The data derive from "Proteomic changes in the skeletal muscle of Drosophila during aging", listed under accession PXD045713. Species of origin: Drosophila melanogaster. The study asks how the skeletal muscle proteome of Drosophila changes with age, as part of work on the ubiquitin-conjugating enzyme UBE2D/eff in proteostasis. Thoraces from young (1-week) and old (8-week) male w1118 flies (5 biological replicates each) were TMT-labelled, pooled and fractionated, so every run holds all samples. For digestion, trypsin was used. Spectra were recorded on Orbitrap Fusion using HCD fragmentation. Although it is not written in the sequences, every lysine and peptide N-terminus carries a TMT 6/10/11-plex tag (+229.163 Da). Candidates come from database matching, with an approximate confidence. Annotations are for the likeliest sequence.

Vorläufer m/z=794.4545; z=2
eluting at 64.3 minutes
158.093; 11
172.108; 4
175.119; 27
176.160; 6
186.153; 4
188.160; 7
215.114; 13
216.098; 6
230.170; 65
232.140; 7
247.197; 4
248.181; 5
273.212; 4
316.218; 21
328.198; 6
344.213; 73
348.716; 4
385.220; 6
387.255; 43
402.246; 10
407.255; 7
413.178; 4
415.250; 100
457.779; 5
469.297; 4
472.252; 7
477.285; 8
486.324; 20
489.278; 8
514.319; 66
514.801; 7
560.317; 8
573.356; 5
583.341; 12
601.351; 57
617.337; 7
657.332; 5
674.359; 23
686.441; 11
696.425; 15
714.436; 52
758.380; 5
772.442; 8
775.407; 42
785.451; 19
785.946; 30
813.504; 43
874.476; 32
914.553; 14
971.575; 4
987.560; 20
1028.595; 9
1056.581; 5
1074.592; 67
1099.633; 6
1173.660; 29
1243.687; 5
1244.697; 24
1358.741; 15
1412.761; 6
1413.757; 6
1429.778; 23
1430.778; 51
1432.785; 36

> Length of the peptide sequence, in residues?
15 residues long.

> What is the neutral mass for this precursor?
The value is 1586.894 Da, the product of (m/z − 1.00728) and 2.

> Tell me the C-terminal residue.
R (arginine).

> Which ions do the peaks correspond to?
175.12 is y1 +R | 232.14 is y2 +G | 402.25 is y4 +GL | 489.28 is y5 +S | 560.32 is y6 +A | 617.34 is y7 +G | 674.36 is y8 +G | 775.41 is y9 +T | 874.48 is y10 +V | 987.56 is y11 +L | 1074.59 is y12 +S | 1173.66 is y13 +V | 1244.70 is y14 +A | 344.21 is b1 +N | 415.25 is b2 +A | 514.32 is b3 +V | 601.35 is b4 +S | 714.44 is b5 +L | 813.50 is b6 +V | 914.55 is b7 +T | 971.58 is b8 +G | 1028.60 is b9 +G | 1099.63 is b10 +A | 1243.69 is b12 +SG | 158.09 is y1-NH3 | 215.11 is y2-NH3 | 328.20 is y3-NH3 | 385.22 is y4-NH3 | 472.25 is y5-NH3 | 657.33 is y8-NH3 | 758.38 is y9-NH3 | 1056.58 is y12-H2O | 583.34 is b4-H2O | 696.43 is b5-H2O | 316.22 is a1 | 387.26 is a2 | 486.32 is a3 | 573.36 is a4 | 686.44 is a5 | 785.45 is precursor-H2O(2+) | 785.95 is precursor-NH3(2+) | 216.10 is internal-TGG | 230.17 is whole tag

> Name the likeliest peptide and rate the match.
NAVSLVTGGASGLGR [0.99]

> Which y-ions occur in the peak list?
y1, y2, y4, y5, y6, y7, y8, y9, y10, y11, y12, y13 and y14.